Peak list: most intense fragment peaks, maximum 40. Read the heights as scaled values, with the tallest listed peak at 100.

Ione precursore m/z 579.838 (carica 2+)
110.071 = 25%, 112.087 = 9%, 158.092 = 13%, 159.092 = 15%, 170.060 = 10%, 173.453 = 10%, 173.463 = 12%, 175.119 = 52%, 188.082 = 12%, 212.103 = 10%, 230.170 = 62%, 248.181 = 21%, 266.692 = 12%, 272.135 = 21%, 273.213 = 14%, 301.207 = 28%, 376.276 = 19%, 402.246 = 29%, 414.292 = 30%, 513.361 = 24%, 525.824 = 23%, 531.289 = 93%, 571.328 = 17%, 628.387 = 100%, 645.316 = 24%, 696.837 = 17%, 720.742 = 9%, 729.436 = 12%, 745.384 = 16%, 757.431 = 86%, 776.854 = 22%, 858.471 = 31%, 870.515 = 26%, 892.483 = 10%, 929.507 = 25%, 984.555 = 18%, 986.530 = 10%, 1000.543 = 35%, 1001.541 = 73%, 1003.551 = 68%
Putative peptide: (+229.16)-ALVDELNR
Confidence in the match: high
Mods: a TMT 6/10/11-plex tag on the N-terminus; Formula: C47[13C]4H88N13[15N]O16; Neutral mass: 1157.661 Da; Stretches of unproven order: none
Peaks accounted for: 175.119 -> y1+; 402.246 -> y3+; 531.289 -> y4+; 745.384 -> y6+; 858.471 -> y7+; 301.207 -> b1+; 414.292 -> b2+; 513.361 -> b3+; 628.387 -> b4+; 757.431 -> b5+; 870.515 -> b6+; 984.555 -> b7+; 158.092 -> y1-NH3+; 272.135 -> y2-NH3+; 273.213 -> a1+; 729.436 -> a5+; 571.328 -> prec-NH3++; 112.087 -> imm(R-NH3); 230.170 -> intact tag

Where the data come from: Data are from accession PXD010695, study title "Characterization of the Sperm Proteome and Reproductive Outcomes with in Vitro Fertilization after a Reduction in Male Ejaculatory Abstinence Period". The biological source of the sample is Homo sapiens. Recorded for this sample: material: sperm from semen; clinical group: normal. Cleavage enzyme: trypsin. These are HCD spectra acquired on Orbitrap Fusion.